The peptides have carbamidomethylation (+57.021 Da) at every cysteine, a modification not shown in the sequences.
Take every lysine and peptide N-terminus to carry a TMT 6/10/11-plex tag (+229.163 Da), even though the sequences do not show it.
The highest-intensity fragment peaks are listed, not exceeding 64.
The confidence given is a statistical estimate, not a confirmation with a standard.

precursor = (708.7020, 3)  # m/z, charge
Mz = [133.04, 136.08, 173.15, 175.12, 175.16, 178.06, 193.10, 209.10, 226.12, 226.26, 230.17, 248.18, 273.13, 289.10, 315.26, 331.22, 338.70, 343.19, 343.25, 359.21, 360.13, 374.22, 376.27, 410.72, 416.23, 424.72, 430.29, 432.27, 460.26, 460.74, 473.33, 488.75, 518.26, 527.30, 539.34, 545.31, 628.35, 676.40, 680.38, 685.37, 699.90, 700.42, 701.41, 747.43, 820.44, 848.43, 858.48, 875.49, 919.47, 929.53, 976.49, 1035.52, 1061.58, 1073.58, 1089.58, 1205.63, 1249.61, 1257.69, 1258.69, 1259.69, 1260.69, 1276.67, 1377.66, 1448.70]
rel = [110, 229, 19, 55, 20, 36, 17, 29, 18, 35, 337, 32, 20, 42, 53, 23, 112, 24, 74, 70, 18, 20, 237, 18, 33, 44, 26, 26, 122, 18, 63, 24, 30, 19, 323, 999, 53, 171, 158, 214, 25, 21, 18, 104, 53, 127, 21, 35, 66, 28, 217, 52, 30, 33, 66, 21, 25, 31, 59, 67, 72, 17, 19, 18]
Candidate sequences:
1. ETPAGYAGLCQAHYK - confident
Mods: only the fixed ones
Calculated monoisotopic mass: 2123.0876 Da
Matched intensity: 58%
Backbone bonds with an ion: 13 of 14
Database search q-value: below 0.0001
Taxon: Homo sapiens
Observed mass: 2123.084 Da
Stretches of unproven order: P3-A4
Peak assignments:
230.17 → intact tag
539.34 → y2
376.27 → y1
136.08 → Y immonium
976.49 → b8
685.37 → b5
676.40 → y3
848.43 → b6
460.26 → b2
338.70 → y3^2
133.04 → C(cam) immonium
747.43 → y4
359.21 → b1
1089.58 → b9
919.47 → b7
820.44 → a6
628.35 → b4
1035.52 → y6
289.10 → int CQ
875.49 → y5
518.26 → y6^2
1061.58 → a9
209.10 → int AH
1249.61 → b10
331.22 → a1
1205.63 → y8
374.22 → y4^2
1377.66 → b11
360.13 → int CQA
1448.70 → b12
226.12 → int PAG
1276.67 → y9

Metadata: Organism of origin: Homo sapiens. Sample details: strain: SaOS-2; material: osteosarcoma cells; tmt mix: MST4 overexpression and empty vector control, three replicates each. The peptides result from digestion with trypsin. The fragmentation method was HCD, and the measurements were made on Orbitrap Fusion.